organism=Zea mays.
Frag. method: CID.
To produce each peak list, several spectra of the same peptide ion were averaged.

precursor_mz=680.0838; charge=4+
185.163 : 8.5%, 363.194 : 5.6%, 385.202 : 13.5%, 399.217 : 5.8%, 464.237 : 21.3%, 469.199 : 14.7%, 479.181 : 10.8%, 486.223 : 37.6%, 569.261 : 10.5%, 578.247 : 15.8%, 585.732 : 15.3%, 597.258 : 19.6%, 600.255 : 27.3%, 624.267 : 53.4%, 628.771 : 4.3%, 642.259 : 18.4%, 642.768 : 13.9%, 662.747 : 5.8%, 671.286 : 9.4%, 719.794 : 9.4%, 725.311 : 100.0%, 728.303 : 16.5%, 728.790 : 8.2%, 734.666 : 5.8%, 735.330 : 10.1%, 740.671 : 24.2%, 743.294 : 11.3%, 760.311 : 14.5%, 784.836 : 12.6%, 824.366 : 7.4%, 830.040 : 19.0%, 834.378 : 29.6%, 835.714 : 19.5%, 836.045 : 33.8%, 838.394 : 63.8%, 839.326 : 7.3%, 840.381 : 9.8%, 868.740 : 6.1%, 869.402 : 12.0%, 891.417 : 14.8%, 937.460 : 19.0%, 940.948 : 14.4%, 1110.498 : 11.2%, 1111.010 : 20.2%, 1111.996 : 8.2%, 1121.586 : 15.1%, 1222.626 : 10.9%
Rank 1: LVDGIPHEDHMNHTALVLTC(cam)TSTR
Confidence in the match: 99%
PTMs: carbamidomethylation on C20 | Calculated monoisotopic mass: 2716.3061 Da | Share of listed intensity explained: 56% | Bond coverage: 13 of 23
Fragment ions:
725.31	y6
838.39	y7
624.27	y5
836.05	y22+++ 13C
834.38	b15++
740.67	y19+++
464.24	y4
1111.01	y19++ 13C
835.71	y22+++
937.46	y8
1121.59	y10
385.20	b4
1110.50	y19++
1222.63	y11
479.18	internal-PHED
671.29	b12-NH3++
185.16	a2
868.74	y23+++
363.19	y3